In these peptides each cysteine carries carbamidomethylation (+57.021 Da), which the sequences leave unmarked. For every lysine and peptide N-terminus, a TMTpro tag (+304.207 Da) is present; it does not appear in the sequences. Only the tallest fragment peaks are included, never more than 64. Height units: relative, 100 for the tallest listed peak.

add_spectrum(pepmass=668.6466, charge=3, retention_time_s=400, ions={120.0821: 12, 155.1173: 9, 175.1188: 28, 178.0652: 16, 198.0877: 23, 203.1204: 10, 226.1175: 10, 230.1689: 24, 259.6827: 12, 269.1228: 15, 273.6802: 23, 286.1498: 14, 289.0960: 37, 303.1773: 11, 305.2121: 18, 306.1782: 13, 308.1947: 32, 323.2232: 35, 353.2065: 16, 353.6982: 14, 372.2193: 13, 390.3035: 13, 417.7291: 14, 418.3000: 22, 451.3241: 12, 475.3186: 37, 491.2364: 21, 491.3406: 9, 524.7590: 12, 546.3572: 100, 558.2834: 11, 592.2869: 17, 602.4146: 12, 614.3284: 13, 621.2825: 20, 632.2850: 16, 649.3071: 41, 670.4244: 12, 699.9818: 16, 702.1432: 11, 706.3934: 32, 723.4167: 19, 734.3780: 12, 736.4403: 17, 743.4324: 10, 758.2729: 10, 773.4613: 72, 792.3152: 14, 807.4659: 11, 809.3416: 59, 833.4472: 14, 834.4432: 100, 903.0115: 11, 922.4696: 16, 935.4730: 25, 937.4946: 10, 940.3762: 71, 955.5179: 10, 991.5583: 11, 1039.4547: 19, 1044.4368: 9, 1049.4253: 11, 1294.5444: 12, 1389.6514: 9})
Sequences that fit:
  LGACQMVMCGTGMQR (near certain)
Modifications: only the fixed ones
Precursor error: -1.2 ppm
Share of listed intensity explained: 49%
Neutral mass: 2002.918 Da
Residues whose order the peaks leave open: G12-M13
Peaks accounted for: 175.1188: y1, 303.1773: y2, 491.2364: y4, 592.2869: y5, 649.3071: y6, 809.3416: y7, 940.3762: y8, 1039.4547: y9, 418.3000: b1, 475.3186: b2, 546.3572: b3, 706.3934: b4, 834.4432: b5, 286.1498: y2-17, 632.2850: y6-17, 792.3152: y7-17, 390.3035: a1, 289.0960: int CQ, 305.2121: whole tag

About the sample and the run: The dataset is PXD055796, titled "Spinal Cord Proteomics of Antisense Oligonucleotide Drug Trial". Source organism: Homo sapiens. Recorded for this sample: run type: fraction series; material: spinal cord tissue; extract: high-pH reversed-phase peptide fraction; fraction: 05. Digested with trypsin. MS2 spectra: HCD, acquired on Orbitrap Astral.